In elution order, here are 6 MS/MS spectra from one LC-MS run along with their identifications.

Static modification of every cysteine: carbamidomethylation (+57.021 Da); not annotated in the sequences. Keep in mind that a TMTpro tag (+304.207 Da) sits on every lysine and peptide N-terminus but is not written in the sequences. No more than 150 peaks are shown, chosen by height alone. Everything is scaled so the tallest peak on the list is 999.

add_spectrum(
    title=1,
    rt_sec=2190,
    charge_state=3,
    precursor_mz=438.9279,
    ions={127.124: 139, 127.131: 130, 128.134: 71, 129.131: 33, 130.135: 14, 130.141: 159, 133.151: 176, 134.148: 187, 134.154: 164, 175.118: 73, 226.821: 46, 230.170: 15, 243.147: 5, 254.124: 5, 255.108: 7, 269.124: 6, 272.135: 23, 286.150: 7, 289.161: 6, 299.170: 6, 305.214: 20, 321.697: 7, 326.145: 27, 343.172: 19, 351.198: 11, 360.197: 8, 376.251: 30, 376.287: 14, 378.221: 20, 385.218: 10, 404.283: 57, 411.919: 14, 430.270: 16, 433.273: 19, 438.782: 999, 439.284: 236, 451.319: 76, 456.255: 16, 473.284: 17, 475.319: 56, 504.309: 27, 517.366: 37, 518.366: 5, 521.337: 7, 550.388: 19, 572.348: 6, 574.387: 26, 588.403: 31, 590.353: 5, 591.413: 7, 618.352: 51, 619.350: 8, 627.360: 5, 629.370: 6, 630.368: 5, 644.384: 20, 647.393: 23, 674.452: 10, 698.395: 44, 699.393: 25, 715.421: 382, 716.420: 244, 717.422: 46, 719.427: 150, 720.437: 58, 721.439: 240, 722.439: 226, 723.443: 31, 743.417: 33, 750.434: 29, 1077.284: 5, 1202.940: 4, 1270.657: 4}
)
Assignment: AGANM[Oxidation]VK
Estimated probability: 90%
Could also be: none close
Explained intensity: 28%
Peak assignments: 127.124 [tag reporter] | 127.131 [tag reporter] | 128.134 [tag reporter] | 129.131 [tag reporter] | 130.135 [tag reporter] | 130.141 [tag reporter] | 133.151 [tag reporter] | 134.148 [tag reporter] | 134.154 [tag reporter] | 305.214 [tag ion] | 376.251 [b1] | 433.273 [b2] | 451.319 [y1] | 504.309 [b3] | 550.388 [y2] | 590.353 [a4] | 618.352 [b4] | 619.350 [b4 isotope]

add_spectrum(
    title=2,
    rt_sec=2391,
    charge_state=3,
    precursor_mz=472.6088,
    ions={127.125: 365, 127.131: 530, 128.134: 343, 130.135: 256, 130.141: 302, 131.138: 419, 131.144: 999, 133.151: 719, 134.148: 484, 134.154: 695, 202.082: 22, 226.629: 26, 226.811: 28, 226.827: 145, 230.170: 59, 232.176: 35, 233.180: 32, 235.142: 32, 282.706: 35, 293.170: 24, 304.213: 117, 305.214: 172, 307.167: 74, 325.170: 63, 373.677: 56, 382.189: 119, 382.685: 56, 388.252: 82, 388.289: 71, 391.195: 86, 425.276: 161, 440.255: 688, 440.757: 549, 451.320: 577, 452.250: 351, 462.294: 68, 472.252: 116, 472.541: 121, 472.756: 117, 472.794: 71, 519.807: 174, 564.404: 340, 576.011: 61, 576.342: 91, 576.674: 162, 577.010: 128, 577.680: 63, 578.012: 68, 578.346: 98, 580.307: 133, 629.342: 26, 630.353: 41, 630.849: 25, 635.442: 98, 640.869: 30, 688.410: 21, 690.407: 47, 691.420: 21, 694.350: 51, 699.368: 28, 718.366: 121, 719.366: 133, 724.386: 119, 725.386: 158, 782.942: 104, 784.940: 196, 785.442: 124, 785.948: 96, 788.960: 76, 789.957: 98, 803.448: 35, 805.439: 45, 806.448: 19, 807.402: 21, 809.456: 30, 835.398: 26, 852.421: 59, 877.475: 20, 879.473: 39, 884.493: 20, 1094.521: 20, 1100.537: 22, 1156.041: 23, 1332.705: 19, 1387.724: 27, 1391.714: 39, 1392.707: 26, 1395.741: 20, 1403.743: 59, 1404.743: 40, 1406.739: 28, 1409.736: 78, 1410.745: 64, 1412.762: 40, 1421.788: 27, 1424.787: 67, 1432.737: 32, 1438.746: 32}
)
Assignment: M[Oxidation]QNSALK
Estimated probability: 99%
Could also be: none close
Explained intensity: 53%
Peak assignments: 127.125 [tag reporter] | 127.131 [tag reporter] | 128.134 [tag reporter] | 130.135 [tag reporter] | 130.141 [tag reporter] | 131.138 [tag reporter] | 131.144 [tag reporter] | 133.151 [tag reporter] | 134.148 [tag reporter] | 134.154 [tag reporter] | 282.706 [y2++] | 305.214 [tag ion] | 451.320 [y1] | 452.250 [b1] | 564.404 [y2] | 580.307 [b2] | 630.353 [b3-CH4SO] | 635.442 [y3] | 694.350 [b3] | 835.398 [b5-NH3] | 852.421 [b5]

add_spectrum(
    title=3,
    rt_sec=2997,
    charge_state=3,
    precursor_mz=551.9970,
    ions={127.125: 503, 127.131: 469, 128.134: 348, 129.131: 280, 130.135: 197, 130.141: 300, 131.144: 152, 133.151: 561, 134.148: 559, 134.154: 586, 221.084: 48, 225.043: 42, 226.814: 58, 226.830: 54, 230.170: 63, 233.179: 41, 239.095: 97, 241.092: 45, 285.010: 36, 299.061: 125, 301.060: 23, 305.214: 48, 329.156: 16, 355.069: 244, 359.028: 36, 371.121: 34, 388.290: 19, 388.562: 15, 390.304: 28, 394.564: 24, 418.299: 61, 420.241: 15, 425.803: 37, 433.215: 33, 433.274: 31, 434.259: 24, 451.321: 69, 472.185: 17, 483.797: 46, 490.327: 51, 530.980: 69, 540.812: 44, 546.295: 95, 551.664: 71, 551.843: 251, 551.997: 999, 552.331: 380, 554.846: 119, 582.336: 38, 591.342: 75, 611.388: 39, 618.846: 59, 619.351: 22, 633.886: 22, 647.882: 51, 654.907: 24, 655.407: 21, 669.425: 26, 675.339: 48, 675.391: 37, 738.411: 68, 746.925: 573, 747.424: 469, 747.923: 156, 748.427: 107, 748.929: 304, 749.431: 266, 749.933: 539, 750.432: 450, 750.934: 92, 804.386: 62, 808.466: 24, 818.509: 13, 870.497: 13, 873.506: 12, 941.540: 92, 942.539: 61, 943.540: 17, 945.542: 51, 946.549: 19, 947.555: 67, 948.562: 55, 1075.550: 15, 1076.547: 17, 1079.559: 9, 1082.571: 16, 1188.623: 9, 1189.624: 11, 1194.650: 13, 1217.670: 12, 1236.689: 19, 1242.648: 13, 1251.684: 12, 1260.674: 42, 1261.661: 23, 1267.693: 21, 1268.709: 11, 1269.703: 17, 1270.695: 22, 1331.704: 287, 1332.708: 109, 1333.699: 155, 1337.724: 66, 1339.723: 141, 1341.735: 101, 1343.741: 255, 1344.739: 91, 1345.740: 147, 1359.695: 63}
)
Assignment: IKEELSNGR
Estimated probability: 90%
Could also be: none close
Explained intensity: 47%
Peak assignments: 127.125 [tag reporter] | 127.131 [tag reporter] | 128.134 [tag reporter] | 129.131 [tag reporter] | 130.135 [tag reporter] | 130.141 [tag reporter] | 131.144 [tag reporter] | 133.151 [tag reporter] | 134.148 [tag reporter] | 134.154 [tag reporter] | 305.214 [tag ion] | 329.156 [y3-NH3] | 390.304 [a1] | 418.299 [b1] | 425.803 [b2++] | 433.215 [y4] | 490.327 [b3++] | 546.295 [y5] | 551.997 [p+++] | 552.331 [p+++ isotope] | 554.846 [b4++] | 611.388 [b5++] | 618.846 [y8++] | 619.351 [y8++ isotope] | 654.907 [b6++] | 655.407 [b6++ isotope] | 675.339 [y6] | 804.386 [y7] | 1236.689 [y8]

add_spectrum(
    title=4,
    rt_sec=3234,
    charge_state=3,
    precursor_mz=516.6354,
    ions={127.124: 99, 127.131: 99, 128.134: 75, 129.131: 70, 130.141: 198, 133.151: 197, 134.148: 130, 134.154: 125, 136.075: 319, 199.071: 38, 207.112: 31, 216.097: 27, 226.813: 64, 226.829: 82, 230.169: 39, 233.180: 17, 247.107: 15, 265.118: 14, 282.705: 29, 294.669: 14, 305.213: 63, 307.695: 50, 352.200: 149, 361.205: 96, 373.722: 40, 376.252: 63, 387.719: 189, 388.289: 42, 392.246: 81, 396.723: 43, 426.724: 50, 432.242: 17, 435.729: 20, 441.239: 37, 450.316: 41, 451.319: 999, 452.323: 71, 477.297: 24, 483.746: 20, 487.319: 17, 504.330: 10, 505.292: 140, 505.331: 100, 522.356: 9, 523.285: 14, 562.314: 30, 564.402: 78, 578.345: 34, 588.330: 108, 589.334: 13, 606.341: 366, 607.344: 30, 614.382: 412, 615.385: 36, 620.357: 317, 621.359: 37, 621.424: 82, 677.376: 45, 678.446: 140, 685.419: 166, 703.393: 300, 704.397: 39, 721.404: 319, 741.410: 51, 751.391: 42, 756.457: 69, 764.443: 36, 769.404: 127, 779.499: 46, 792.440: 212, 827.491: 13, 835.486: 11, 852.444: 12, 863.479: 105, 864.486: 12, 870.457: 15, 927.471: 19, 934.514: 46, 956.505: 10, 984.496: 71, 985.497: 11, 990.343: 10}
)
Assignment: SIDTAAAYK
Estimated probability: 99%
Could also be: none close
Explained intensity: 64%
Peak assignments: 127.124 [tag reporter] | 127.131 [tag reporter] | 128.134 [tag reporter] | 129.131 [tag reporter] | 130.141 [tag reporter] | 133.151 [tag reporter] | 134.148 [tag reporter] | 134.154 [tag reporter] | 136.075 [imm(Y)] | 305.213 [tag ion] | 307.695 [y2++] | 392.246 [b1] | 451.319 [y1] | 452.323 [y1 isotope] | 487.319 [b2-H2O] | 505.331 [b2] | 614.382 [y2] | 615.385 [y2 isotope] | 620.357 [b3] | 621.359 [b3 isotope] | 685.419 [y3] | 703.393 [b4-H2O] | 704.397 [b4-H2O isotope] | 721.404 [b4] | 756.457 [y4] | 764.443 [a5] | 792.440 [b5] | 827.491 [y5] | 835.486 [a6] | 863.479 [b6] | 864.486 [b6 isotope] | 934.514 [b7]
Probable second peptide in the scan: AETYTGGLK, charge 3, m/z 516.64; its peaks: 505.292 [b2] | 564.402 [y2] | 606.341 [b3] | 621.424 [y3] | 678.446 [y4] | 769.404 [b4] | 779.499 [y5] | 870.457 [b5] | 927.471 [b6] | 984.496 [b7]

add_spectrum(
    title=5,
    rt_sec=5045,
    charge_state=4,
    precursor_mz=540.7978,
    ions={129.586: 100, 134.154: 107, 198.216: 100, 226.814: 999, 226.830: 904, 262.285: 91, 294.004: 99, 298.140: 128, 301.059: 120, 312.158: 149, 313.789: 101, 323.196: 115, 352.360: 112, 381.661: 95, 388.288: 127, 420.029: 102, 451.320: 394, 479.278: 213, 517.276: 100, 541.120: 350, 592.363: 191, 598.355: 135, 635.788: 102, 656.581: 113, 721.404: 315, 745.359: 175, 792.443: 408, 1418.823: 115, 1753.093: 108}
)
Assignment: SSLEAVVDTLDQM[Oxidation]K
Estimated probability: 90%
Could also be: none close
Explained intensity: 29%
Peak assignments: 134.154 [tag reporter] | 451.320 [y1] | 479.278 [b2] | 592.363 [b3] | 598.355 [y2] | 721.404 [b4] | 792.443 [b5]

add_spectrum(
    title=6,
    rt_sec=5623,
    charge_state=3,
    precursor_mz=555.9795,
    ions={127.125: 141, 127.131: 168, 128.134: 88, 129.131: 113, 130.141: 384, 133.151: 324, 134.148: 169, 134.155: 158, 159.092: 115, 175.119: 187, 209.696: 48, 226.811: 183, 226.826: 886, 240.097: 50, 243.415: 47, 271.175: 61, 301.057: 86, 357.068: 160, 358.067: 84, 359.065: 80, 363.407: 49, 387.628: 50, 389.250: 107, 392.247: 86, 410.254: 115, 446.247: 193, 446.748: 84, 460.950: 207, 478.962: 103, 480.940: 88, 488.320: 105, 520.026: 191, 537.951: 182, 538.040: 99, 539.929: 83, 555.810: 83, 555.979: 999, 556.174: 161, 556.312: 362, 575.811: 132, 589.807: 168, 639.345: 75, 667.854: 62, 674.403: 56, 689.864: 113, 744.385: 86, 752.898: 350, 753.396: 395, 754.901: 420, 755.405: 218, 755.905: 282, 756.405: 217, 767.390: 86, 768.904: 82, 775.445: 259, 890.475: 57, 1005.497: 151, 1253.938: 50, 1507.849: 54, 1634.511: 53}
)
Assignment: SLRDDTWVTLR
Estimated probability: 99%
Could also be: none close
Explained intensity: 46%
Peak assignments: 127.125 [tag reporter] | 127.131 [tag reporter] | 128.134 [tag reporter] | 129.131 [tag reporter] | 130.141 [tag reporter] | 133.151 [tag reporter] | 134.148 [tag reporter] | 134.155 [tag reporter] | 159.092 [imm(W)] | 175.119 [y1] | 271.175 [y2-NH3] | 389.250 [y3] | 392.247 [b1] | 446.247 [b5++] | 446.748 [b5++ isotope] | 488.320 [y4] | 555.979 [p+++] | 556.312 [p+++ isotope] | 589.807 [b7++] | 639.345 [b8++] | 674.403 [y5] | 689.864 [b9++] | 775.445 [y6] | 890.475 [y7] | 1005.497 [y8]

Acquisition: The protease here was trypsin. Run on Orbitrap Fusion Lumos.